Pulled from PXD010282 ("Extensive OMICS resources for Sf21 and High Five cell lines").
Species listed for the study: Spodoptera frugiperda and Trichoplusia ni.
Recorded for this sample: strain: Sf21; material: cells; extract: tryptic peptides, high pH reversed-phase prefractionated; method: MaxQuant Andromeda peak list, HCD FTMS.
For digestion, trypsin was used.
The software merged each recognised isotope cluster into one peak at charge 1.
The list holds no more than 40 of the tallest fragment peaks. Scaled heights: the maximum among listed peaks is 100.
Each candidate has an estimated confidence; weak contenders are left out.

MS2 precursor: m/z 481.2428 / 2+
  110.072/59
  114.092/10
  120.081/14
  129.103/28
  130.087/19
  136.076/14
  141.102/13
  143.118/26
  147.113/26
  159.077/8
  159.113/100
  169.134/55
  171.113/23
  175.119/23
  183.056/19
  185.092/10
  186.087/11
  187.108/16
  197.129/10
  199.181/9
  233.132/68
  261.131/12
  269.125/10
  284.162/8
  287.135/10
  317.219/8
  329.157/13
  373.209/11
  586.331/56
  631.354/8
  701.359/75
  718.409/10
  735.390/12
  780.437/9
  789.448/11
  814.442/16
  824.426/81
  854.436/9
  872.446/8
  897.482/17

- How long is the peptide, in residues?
  A total of 9 residues.

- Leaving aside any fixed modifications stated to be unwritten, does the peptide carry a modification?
  Yes. Reportable: oxidation on M1.

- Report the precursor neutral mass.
  A neutral mass of 960.471 Da follows from (m/z − 1.00728) × 2.

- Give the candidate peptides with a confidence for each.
  #1 M[+15.9949]LDGRPSVA - 99%

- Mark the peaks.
  373.21 is y4, 586.33 is y6, 701.36 is y7, 814.44 is y8, 261.13 is b2, 171.11 is y2-H2O, 197.13 is b2-CH4SO, 233.13 is a2, 284.16 is int. PSV, 329.16 is int. DGR

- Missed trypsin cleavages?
  Count: 0.